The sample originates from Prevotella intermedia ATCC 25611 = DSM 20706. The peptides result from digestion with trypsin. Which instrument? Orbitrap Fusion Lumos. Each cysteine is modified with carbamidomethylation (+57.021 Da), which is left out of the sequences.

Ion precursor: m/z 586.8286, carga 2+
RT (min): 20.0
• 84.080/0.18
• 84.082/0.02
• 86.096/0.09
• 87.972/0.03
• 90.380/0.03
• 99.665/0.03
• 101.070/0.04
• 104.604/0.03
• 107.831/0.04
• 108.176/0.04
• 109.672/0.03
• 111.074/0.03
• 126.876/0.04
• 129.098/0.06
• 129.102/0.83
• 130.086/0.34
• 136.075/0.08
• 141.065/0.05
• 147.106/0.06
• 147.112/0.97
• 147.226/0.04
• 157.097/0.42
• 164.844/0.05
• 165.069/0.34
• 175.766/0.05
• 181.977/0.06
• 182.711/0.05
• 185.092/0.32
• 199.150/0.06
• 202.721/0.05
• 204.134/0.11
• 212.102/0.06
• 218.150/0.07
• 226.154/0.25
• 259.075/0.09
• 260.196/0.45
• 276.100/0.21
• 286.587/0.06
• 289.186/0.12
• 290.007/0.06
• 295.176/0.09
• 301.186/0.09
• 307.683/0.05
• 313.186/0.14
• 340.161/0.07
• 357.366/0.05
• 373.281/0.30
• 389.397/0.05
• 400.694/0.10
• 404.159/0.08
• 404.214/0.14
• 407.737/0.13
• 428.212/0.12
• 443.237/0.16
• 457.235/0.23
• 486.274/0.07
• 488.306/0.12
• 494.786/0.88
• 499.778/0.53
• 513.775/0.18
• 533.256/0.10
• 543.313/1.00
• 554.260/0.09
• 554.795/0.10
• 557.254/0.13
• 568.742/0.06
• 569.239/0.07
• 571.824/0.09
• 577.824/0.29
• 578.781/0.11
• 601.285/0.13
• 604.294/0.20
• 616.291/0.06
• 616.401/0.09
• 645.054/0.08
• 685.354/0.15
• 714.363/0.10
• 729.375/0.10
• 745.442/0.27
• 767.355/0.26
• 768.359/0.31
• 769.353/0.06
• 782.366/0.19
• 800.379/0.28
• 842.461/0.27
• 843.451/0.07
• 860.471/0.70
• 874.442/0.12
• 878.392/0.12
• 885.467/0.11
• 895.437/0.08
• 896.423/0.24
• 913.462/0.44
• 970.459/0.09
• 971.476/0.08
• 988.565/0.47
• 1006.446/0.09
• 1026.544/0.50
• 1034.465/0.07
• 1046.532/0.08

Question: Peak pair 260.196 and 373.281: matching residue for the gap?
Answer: gap=113.085; residue=leucine or isoleucine (L/I); residue mass=113.084

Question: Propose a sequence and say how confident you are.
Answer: SPKDEKDIIK
Probability correct: 99%
Alternatives: none

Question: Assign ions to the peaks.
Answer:
543.313,y9^2+
147.112,y1
494.786,y8^2+
129.102,y1-18
860.471,y7
1026.544,b9
988.565,y8
260.196,y2
913.462,b8
157.097,a2
130.086,y1-17
185.092,b2
373.281,y3
577.824,prec-18^2+
800.379,b7
842.461,y7-18
745.442,y6
226.154,int PK
457.235,b8^2+
782.366,b7-18
84.080,immonium K-17
513.775,b9^2+
685.354,b6
313.186,b3
557.254,b5
488.306,y4
428.212,b4
885.467,a8
400.694,b7^2+
86.096,immonium L/I
295.176,b3-18
616.401,y5
486.274,y8-17^2+
843.451,y7-17
Apparently also in the isolation window: M(ox)QQYAEDAAK (2+, m/z 585.76): y2 218.150, b2 276.100, y3 289.186, b3 404.159, y4 404.214, y5 533.256, y6 604.294, y7 767.355